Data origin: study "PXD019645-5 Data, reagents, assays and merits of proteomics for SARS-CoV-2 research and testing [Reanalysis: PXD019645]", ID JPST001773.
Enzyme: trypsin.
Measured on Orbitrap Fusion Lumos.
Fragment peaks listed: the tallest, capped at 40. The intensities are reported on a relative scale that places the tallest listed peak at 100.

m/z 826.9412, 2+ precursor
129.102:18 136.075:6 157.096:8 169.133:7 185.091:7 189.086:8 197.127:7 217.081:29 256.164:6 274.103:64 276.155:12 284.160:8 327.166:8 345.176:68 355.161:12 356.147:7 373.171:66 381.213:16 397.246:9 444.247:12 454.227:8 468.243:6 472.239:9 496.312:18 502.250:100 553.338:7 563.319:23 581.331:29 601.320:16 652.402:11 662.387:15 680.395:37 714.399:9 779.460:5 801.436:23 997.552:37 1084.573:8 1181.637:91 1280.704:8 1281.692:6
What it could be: {"SEGVVPSPVSLVPEEK": 0.99}
Chemical formula: C73H121N17O26
Calculated monoisotopic mass: 1651.8669 Da
Share of listed intensity explained: 85%
Backbone bonds with an ion: 10 of 15
Neutral mass: 1651.868 Da
Order not fixed by the main ion series: S1-E2, P6-S7, P8-V9, P13-E14, E15-K16
Labelled peaks: y1-H2O (129.102); int. GV (157.096); int. VP-CO (169.133); int. PS (185.091); a2 (189.086); int. VP (197.127); b2 (217.081); int. GVV (256.164); b3 (274.103); y2 (276.155); int. VPS (284.160); a4 (345.176); b4-H2O (355.161); int. PEE (356.147); b4 (373.171); int. VPSP (381.213); int. PVSL (397.246); a5 (444.247); b5-H2O (454.227); int. PSPVS (468.243); b5 (472.239); int. PVSLV (496.312); y4 (502.250); int. PSPVSL (581.331); y5 (601.320); y6 (714.399); y7 (801.436); y9 (997.552); y11 (1181.637); y12 (1280.704)